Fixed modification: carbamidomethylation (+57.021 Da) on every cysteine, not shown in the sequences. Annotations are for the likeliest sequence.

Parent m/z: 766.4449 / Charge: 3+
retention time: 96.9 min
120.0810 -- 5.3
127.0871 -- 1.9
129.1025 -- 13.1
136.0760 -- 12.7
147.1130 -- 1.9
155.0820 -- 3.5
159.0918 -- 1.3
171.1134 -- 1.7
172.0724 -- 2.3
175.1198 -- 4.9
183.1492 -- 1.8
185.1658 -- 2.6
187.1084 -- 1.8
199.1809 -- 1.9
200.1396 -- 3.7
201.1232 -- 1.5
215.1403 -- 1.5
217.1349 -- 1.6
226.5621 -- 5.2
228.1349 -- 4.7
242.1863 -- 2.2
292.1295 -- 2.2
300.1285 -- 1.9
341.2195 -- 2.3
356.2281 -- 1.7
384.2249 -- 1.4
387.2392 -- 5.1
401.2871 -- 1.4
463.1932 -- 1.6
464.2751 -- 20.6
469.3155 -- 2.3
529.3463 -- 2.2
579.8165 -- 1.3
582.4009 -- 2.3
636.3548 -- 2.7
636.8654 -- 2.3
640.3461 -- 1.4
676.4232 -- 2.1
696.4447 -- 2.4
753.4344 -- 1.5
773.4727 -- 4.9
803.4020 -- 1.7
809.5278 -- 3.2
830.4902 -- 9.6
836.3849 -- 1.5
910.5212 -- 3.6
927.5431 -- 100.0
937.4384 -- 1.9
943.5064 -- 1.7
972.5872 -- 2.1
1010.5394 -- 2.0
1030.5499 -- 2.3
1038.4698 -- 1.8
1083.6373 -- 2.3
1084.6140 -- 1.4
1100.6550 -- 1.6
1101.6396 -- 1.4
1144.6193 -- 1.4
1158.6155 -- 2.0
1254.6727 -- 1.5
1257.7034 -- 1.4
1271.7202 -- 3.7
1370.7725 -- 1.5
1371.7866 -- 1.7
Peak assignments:
120.0810 → imm F
127.0871 → int. PG-28
136.0760 → imm Y
155.0820 → int. PG
172.0724 → int. NG
175.1198 → y1
200.1396 → int. NI-28
228.1349 → int. NI
242.1863 → b2
292.1295 → int. YQ
341.2195 → int. NIL
356.2281 → b3
387.2392 → y6(2+)
401.2871 → y3
463.1932 → int. YQNG
464.2751 → y8(2+)
469.3155 → b4
529.3463 → y4
582.4009 → b5
636.3548 → b11(2+)
640.3461 → int. PGPFQL
676.4232 → y5
696.4447 → b6
773.4727 → y6
809.5278 → b7
830.4902 → y7
910.5212 → y8-17
927.5431 → y8
972.5872 → b8
1083.6373 → y10
1100.6550 → b9
1254.6727 → b11-17
1271.7202 → b11
1370.7725 → b12
1371.7866 → b12+i
Peptide call: LKNILNLYQNGVPGPFQLLR 99%
PTMs: none
Molecular formula: C107H173N29O27
Error: +3.2 ppm
From protein: Amino acid racemase (Ferpe_0789, H9UBL2)
Protein positions: 66-85
Species: Fervidobacterium pennivorans
Order not shown by the fragments: L1-K2

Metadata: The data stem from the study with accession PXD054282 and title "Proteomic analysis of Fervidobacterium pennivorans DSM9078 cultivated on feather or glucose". organism=Fervidobacterium pennivorans DSM 9078. The sample: strain: DSM 9078; genome: CP003260. Proteins were cut into peptides with trypsin. Acquisition instrument: Orbitrap Exploris 480.